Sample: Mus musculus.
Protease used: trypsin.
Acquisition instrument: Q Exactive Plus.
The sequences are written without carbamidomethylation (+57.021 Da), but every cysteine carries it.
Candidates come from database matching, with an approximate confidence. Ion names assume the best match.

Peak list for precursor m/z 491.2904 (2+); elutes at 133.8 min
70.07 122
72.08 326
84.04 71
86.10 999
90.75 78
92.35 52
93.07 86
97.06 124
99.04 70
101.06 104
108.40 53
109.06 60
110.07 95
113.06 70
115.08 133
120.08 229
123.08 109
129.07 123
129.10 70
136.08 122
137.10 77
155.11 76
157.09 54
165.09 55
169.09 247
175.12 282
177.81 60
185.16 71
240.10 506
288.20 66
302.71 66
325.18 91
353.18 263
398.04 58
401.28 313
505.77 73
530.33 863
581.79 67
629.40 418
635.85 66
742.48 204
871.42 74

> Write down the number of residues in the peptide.
Number of residues: 8.

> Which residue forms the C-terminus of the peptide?
Residue: arginine (R).

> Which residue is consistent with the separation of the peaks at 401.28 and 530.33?
The step is 129.05; glutamate (E) has residue mass 129.04 and matches it.

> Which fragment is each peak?
y_1 +R = 175.12, y_2 +L = 288.20, y_3 +L = 401.28, y_4 +E = 530.33, y_5 +V = 629.40, y_6 +L = 742.48, b_2 +[-17.0265]-QQ = 240.10, b_3 +L = 353.18, a_1 = 84.04, a_3 = 325.18, immonium V = 72.08, immonium L/I = 86.10

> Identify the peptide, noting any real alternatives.
[-17.0265]-QQLVELLR
Reliability: secure
Alternative assignments: none in contention

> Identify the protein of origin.
Myocardin-related transcription factor A (Mrtfa, Q8K4J6), residues 582 to 589.